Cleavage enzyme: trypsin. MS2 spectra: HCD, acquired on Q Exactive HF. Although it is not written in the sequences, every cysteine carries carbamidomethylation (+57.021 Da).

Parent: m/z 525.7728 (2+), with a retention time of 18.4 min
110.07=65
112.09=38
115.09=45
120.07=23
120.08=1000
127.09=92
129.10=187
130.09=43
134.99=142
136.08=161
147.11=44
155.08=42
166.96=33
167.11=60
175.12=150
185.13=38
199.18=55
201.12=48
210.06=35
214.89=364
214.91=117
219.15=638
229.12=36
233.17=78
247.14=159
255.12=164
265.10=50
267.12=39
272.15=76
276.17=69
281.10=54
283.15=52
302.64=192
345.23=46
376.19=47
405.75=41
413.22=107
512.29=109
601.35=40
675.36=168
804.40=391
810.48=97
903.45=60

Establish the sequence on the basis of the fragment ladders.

Given a precursor m/z of 525.7728 and a charge of 2+, the neutral mass equals 1049.531 Da.

y ions in order from the C-terminus, measured from water plus a proton (19.018):
y1 175.12: +156.10 = R
y2 276.17: +101.05 = T
y3 413.22: +137.05 = H
y4 512.29: +99.07 = V
y5 675.36: +163.07 = Y
y6 804.40: +129.04 = E
What remains between the final y ion and the whole peptide (MH+)? 246.14 = a gap that may be F + V (this step gives no order)

b series (read from the N-terminus; start 1.007, a proton):
b2 247.14: +246.13 = a gap that may be F + V (this step gives no order)
b3 376.19: +129.05 = E

Result: <246.13>EYVHTR, incomplete where a mass is shown.

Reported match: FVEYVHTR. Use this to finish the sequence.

246.13: FV, 246.137 by calculation
Its calculated mass is 1049.529 Da, and the precursor gives 1049.531.

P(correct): 99%
Matched peaks: 175.12 y1+; 276.17 y2+; 413.22 y3+; 512.29 y4+; 675.36 y5+; 804.40 y6+; 247.14 b2+; 376.19 b3+; 219.15 a2+; 201.12 internal VE-CO; 229.12 internal VE; 110.07 imm H; 112.09 imm R-NH3; 120.08 imm F; 136.08 imm Y